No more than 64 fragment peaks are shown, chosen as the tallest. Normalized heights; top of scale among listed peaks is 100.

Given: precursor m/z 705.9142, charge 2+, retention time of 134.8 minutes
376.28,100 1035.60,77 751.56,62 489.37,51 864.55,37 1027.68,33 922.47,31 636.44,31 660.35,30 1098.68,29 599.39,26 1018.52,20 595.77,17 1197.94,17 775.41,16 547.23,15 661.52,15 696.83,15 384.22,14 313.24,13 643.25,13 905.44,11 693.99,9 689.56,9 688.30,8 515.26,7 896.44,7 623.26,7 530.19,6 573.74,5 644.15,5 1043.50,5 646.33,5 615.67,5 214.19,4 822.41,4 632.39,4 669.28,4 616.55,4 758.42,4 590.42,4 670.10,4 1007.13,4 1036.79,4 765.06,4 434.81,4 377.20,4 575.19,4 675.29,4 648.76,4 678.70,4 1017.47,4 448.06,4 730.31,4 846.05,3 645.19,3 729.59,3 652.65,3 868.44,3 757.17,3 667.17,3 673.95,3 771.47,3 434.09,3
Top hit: NVVAYLDFLK[+229.1629]
Assignment confidence: 99%
Lower-ranked matches: none close
Mass error: +1.2 ppm
Cleavages seen: 8 of 9
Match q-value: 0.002
Order not shown by the fragments: N1-V2
Annotated peaks:
ion	m/z
b2	214.19
b3	313.24
y1	376.28
y1 13C	377.20
b4	384.22
y2	489.37
b5-NH3	530.19
b5	547.23
y8^2+	599.39
a6	632.39
y3	636.44
b6	660.35
b6 13C	661.52
parent-H2O^2+	696.83
y4	751.56
b7-NH3	758.42
b7	775.41
y5	864.55
b8-NH3	905.44
b8	922.47
b9-H2O	1017.47
b9-NH3	1018.52
y6	1027.68
b9	1035.60
b9 13C	1036.79
y7	1098.68

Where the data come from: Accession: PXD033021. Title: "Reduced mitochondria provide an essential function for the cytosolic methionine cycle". The sample derives from Paratrimastix pyriformis. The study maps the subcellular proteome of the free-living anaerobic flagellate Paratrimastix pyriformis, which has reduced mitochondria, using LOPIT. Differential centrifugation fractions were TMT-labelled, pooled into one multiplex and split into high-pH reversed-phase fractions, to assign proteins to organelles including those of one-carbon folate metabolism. Experimental condition: material: cells; tmt channels: differential centrifugation subcellular fractions (LOPIT). For digestion, trypsin was used. MS2 spectra: CID, acquired on Orbitrap Fusion. Fragment masses are of low resolution, good to about 0.5 m/z.